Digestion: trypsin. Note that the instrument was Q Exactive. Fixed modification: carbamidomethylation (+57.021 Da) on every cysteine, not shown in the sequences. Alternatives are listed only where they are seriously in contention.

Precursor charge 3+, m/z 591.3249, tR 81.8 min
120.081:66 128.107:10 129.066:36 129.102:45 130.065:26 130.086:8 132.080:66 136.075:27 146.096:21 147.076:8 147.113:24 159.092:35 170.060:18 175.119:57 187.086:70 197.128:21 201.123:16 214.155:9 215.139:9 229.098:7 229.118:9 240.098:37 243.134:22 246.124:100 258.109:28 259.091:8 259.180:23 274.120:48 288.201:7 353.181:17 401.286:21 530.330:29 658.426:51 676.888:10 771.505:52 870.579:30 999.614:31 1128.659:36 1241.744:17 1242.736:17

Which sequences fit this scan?
1) SWEQLEEVLKELIR (near certain, 98%)

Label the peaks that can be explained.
[(159.092, "imm W"), (175.119, "y(1)"), (201.123, "int. EV-CO"), (215.139, "int. LE-CO"), (229.118, "int. EV"), (240.098, "int. EQ-H2O"), (243.134, "int. LE"), (246.124, "a(2)"), (258.109, "int. EQ"), (259.091, "int. EE"), (274.120, "b(2)"), (288.201, "y(2)"), (401.286, "y(3)"), (530.330, "y(4)"), (658.426, "y(5)"), (676.888, "y(11)-NH3(2+)"), (771.505, "y(6)"), (870.579, "y(7)"), (999.614, "y(8)"), (1128.659, "y(9)"), (1241.744, "y(10)"), (1242.736, "y(10) 13C")]

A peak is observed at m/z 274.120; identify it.
m/z 274.120 is b(2): the first 2 residues (SW), charge 1+.

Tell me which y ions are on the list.
y1, y2, y3, y4, y5, y6, y7, y8, y9 and y10.

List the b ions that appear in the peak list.
b2.

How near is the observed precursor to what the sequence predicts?
Theoretical m/z = 591.3245, thus error = +0.7 ppm.